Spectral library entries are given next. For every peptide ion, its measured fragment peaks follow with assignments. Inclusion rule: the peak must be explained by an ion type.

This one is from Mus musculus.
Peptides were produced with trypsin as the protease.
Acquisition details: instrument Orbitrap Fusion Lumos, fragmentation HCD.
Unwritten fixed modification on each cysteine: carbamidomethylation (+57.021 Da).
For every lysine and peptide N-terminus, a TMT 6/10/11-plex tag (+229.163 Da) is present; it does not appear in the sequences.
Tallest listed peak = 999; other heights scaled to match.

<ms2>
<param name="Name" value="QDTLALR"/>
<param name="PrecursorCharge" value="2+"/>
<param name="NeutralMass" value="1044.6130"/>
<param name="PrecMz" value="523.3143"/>
<Mz>157.134 158.092 175.119 185.128 230.170 271.176 288.203 312.156 330.166 330.234 342.213 358.229 359.240 401.203 472.324 473.256 514.309 514.801 556.293 573.372 574.303 659.392 669.376 671.371 687.387 730.429 758.424 843.514 871.508</Mz>
<height>59 167 654 49 351 150 53 67 30 79 61 116 69 48 53 477 64 53 75 663 504 153 63 31 699 105 999 41 119</height>
<assignment>"internal-LA-CO" "y1-NH3" "y1" "internal-LA" "tag ion" "y2-NH3" "y2" "internal-DTL-H2O" "internal-DTL" "a1" "y3-NH3" "b1" "y3" "internal-DTLA" "y4" "b2" "parent-H2O 2+" "parent-NH3 2+" "b3-H2O" "y5" "b3" "a4" "b4-H2O" "y6-NH3" "b4" "a5" "b5" "a6" "b6"</assignment>
</ms2>
Chance of being right: 0.99